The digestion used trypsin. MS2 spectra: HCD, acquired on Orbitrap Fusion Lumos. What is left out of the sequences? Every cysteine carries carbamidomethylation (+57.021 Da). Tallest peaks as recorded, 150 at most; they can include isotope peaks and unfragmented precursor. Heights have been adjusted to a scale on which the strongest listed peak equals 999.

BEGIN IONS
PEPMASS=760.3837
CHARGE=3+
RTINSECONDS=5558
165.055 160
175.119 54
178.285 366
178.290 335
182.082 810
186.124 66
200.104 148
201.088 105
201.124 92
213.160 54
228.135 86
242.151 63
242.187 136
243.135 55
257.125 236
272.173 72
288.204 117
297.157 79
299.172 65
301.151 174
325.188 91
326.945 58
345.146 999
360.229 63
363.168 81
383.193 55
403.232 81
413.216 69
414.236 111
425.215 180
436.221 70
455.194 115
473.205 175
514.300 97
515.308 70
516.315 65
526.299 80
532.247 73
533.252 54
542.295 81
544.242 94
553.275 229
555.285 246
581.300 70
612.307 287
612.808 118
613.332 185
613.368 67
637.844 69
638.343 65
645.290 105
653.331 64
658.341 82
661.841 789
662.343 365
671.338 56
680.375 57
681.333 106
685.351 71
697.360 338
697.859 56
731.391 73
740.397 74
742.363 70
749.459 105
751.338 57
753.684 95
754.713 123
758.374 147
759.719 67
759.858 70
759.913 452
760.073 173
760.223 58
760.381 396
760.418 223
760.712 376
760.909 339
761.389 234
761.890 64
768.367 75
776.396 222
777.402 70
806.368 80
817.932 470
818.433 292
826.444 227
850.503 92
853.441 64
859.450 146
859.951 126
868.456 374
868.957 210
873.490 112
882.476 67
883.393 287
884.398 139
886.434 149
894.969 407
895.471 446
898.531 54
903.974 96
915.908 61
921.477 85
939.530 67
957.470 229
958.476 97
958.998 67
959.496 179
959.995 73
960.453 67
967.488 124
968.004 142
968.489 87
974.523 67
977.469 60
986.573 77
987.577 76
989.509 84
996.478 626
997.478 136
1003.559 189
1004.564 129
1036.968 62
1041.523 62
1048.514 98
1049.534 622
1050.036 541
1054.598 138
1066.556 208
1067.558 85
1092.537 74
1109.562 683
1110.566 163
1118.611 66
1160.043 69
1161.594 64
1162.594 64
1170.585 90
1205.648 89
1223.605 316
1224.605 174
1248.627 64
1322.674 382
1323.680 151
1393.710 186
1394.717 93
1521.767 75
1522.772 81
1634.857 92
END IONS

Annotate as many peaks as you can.
182.082 is y1 | 345.146 is y2 | 473.205 is y3 | 544.242 is y4 | 645.290 is y5 | 758.374 is y6 | 886.434 is y7 | 957.470 is y8 | 1170.585 is y10 | 257.125 is b3 | 425.215 is b5 | 553.275 is b6 | 681.333 is b7 | 768.367 is b8 | 883.393 is b9 | 996.478 is b10 | 1109.562 is b11 | 1223.605 is b12 | 1322.674 is b13 | 1393.710 is b14 | 1521.767 is b15 | 1634.857 is b16 | 455.194 is y3-H2O | 751.338 is b8-NH3 | 1092.537 is b11-NH3 | 968.489 is a10 | 754.713 is precursor-NH3^3+ | 760.381 is precursor^3+ | 297.157 is QPA internal | 299.172 is VAQ internal | 301.151 is TAQ internal | 363.168 is AQY internal | 413.216 is NVAQ internal | 414.236 is AQLT internal | 760.712 is precursor^3+ isotope | 884.398 is b9 isotope | 958.476 is y8 isotope | 997.478 is b10 isotope | 1110.566 is b11 isotope | 1224.605 is b12 isotope | 1323.680 is b13 isotope | 1394.717 is b14 isotope | 1522.772 is b15 isotope

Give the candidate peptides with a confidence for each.
AGQPAQQSDLINVAQLTAQYY
Estimated probability: 99%

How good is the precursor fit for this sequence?
The computed m/z is 760.3816; the error is therefore +2.8 ppm.

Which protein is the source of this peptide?
Phosphoglucomutase (pgm, P36938), residues 7 to 27.

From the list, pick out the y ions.
y1, y2, y3, y4, y5, y6, y7, y8 and y10.

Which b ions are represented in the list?
b3, b5, b6, b7, b8, b9, b10, b11, b12, b13, b14, b15 and b16.